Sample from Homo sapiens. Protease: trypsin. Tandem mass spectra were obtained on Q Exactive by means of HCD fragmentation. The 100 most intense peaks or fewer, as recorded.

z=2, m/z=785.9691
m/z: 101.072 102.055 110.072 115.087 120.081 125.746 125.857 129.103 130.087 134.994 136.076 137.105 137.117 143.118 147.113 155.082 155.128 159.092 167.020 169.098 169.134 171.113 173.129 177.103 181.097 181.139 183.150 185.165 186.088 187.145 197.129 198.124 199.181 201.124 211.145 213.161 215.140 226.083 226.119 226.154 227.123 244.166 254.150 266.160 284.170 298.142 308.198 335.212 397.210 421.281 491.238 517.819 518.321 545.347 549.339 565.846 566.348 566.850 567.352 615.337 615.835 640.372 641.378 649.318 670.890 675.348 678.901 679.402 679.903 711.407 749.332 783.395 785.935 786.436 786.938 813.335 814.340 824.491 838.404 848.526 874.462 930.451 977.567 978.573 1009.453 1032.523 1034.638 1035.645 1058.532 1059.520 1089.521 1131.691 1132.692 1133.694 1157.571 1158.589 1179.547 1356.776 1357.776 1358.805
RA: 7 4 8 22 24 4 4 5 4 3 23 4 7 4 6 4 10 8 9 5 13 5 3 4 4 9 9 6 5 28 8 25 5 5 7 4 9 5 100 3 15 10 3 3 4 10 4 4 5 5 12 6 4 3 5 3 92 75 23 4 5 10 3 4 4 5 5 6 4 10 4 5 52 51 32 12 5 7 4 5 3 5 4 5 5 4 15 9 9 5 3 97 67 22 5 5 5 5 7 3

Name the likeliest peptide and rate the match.
TIPQPPILQLSVEK(+8.01) (prob. 99%)

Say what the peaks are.
1131.69 → y10
566.35 → y10 2+
566.85 → y10 2+ isotope
1132.69 → y10 isotope
187.15 → a2
567.35 → y10 2+ 2nd isotope
1133.69 → y10 2nd isotope
1034.64 → y9
155.13 → y1
711.41 → y6
1035.65 → y9 isotope
215.14 → b2
197.13 → b2-H2O
1357.78 → y12 isotope
137.12 → y1-H2O
101.07 → immonium Q
824.49 → y7
679.40 → y12 2+ isotope
517.82 → y9 2+
678.90 → y12 2+
1356.78 → y12
549.34 → PPILQ internal
421.28 → PPIL internal
679.90 → y12 2+ 2nd isotope
518.32 → y9 2+ isotope
102.06 → immonium E
284.17 → y2
308.20 → PPI internal
266.16 → y2-H2O

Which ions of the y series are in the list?
y1, y2, y6, y7, y9, y10 and y12.

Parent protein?
Protein transport protein Sec24A (SEC24A, O95486), residues 964 to 977.

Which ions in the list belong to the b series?
b2.

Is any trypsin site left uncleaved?
Missed cleavages: none.